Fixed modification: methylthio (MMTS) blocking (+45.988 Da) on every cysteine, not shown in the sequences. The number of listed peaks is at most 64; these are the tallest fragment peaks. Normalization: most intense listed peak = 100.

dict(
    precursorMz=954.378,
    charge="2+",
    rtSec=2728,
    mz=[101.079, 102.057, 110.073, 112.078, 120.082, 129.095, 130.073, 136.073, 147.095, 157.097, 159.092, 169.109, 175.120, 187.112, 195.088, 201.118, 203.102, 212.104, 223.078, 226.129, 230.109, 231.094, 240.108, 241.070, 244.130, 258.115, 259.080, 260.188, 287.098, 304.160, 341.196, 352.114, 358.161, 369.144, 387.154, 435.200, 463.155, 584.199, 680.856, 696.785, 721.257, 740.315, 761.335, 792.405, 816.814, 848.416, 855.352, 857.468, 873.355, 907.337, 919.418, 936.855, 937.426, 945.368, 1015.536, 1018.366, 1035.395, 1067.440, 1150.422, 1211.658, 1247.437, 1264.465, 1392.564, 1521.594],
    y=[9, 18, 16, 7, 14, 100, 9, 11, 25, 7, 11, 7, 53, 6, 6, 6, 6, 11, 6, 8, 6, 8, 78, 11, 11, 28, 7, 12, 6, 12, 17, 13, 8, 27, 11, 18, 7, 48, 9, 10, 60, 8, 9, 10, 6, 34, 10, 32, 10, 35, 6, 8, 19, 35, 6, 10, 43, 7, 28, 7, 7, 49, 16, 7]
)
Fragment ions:
102.057 a1
110.073 imm. H
159.092 imm. W
175.120 y1
230.109 a2
304.160 y2
369.144 b3-H2O
387.154 b3
435.200 y3
584.199 y4
696.785 y10^2+
721.257 y5
740.315 b6-H2O
816.814 y12-H2O^2+
855.352 b7-H2O
873.355 b7
907.337 y6
945.368 p-H2O^2+
1018.366 y7-NH3
1035.395 y7
1150.422 y8
1247.437 y9-NH3
1264.465 y9
1392.564 y10
1521.594 y11
Candidate: EQEEKNDQWHCMER
Match confidence: 99%
Modified residues: only the fixed ones; Intensity explained: 48%; Residues whose order the peaks leave open: E1-E3

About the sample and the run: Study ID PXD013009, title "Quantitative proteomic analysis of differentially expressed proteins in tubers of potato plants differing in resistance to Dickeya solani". The sample derives from Solanum tuberosum. Conditions of this sample: material: tuber tissue. The protease used was trypsin. Instrument: Q Exactive.